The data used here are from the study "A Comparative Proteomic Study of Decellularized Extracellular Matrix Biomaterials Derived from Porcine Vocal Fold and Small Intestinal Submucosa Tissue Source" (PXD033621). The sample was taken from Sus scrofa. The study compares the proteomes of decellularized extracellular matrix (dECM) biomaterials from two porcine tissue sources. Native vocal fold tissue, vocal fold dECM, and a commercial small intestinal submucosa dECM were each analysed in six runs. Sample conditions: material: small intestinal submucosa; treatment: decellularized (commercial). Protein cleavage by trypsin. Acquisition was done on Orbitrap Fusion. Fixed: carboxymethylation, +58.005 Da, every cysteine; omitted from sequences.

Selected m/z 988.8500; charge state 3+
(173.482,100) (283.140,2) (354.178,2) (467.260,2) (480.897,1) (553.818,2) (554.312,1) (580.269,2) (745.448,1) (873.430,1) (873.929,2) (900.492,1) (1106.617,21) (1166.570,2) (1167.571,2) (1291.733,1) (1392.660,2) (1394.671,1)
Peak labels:
- 745.448: y7
- 1106.617: y10 +PTY
- 553.818: y10^2
- 1166.570: b9
- 1392.660: b11 +PE
- 873.430: b15^2
- 283.140: internal PGQ
- 354.178: internal PGQA
- 467.260: internal PGQAI
- 580.269: internal PEPGQA
- 873.929: b15^2 M+1
- 1167.571: b9 M+1
Putative peptide: DKYLVW(diox)ESLPEPGQAIPTYAVTSVLR, long shot